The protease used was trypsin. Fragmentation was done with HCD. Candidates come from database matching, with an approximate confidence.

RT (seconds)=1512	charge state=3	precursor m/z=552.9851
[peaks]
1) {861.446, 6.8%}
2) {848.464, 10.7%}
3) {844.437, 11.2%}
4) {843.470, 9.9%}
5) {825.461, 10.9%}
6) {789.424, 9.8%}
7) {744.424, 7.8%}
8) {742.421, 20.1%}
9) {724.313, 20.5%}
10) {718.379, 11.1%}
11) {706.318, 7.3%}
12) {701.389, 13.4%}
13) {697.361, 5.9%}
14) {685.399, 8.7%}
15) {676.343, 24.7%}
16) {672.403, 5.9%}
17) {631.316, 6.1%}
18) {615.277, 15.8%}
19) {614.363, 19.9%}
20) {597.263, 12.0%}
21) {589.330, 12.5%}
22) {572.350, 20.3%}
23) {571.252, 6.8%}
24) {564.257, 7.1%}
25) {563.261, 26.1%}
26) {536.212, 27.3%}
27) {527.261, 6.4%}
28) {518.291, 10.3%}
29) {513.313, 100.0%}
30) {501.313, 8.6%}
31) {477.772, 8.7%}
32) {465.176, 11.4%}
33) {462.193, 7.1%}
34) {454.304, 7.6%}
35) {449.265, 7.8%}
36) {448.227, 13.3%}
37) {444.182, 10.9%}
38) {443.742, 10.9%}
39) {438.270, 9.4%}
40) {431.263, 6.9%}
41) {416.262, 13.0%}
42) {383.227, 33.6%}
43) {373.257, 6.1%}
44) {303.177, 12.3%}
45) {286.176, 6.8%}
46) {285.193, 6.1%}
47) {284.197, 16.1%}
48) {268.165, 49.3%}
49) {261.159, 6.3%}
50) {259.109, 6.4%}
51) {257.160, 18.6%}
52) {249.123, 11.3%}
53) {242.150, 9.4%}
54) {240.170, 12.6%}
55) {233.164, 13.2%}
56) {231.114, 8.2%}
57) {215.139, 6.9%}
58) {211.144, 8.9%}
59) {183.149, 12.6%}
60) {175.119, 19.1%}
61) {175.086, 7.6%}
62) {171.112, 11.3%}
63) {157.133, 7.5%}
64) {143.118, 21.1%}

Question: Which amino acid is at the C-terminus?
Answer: Arginine (R)

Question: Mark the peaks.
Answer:
175.119,y1
242.150,IAG internal
257.160,y5++
303.177,y3
383.227,ATPI internal
416.262,y4
449.265,b9-H2O++
454.304,b4
477.772,b10-H2O++
513.313,y5
614.363,y6
672.403,b6
685.399,y7
742.421,y8
825.461,y9-H2O
843.470,y9

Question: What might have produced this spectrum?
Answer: (+42.01)-AVLKFAAATGATPIAGR
Certainty: probable, 90%
Other candidates: AVLK(+42.01)FAAATGATPIAGR [unlikely, 10%]
Positional isomers that this scan does not fully resolve.

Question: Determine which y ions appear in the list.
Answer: y1, y3, y4, y5, y6, y7, y8 and y9.

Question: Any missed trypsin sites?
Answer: Cleavage was missed after K4, for a total of 1.

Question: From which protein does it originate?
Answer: Small ribosomal subunit protein uS2B (RPSA2, A0A8I5KQE6), residues 86 to 102 (not unique: other genes encoding it, 1).